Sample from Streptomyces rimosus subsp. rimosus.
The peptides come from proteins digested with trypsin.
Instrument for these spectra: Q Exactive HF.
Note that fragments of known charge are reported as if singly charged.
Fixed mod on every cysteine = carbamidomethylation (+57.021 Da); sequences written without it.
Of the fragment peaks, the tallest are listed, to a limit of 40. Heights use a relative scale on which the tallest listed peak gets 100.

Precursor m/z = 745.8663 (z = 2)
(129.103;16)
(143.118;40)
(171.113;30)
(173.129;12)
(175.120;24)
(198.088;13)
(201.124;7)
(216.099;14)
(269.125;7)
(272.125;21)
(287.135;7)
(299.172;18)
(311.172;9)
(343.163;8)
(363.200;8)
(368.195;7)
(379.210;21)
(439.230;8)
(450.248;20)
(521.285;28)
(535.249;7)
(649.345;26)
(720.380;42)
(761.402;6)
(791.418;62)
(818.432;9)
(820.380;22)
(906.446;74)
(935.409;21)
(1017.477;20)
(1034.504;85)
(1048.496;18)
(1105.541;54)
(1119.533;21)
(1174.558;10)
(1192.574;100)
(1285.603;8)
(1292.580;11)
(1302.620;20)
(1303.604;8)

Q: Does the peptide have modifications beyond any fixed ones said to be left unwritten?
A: Modifications to report: none.

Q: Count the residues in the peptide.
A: 15 amino acid residues.

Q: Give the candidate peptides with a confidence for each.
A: GLQSAQDAAQAAGFR
Certainty: 0.90

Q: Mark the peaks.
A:
a2 143.118
b2 171.113
y1 175.120
int QS-H2O 198.088
int QS 216.099
int QSA-H2O 269.125
int QSA 287.135
b3 299.172
b4-H2O 368.195
y3 379.210
b5-H2O 439.230
y4 450.248
y5 521.285
y6 649.345
y7 720.380
y8 791.418
y9 906.446
y10-NH3 1017.477
y10 1034.504
y11 1105.541
y12-H2O 1174.558
y12 1192.574
y13-H2O 1302.620
y13-NH3 1303.604

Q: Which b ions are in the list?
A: b2 and b3.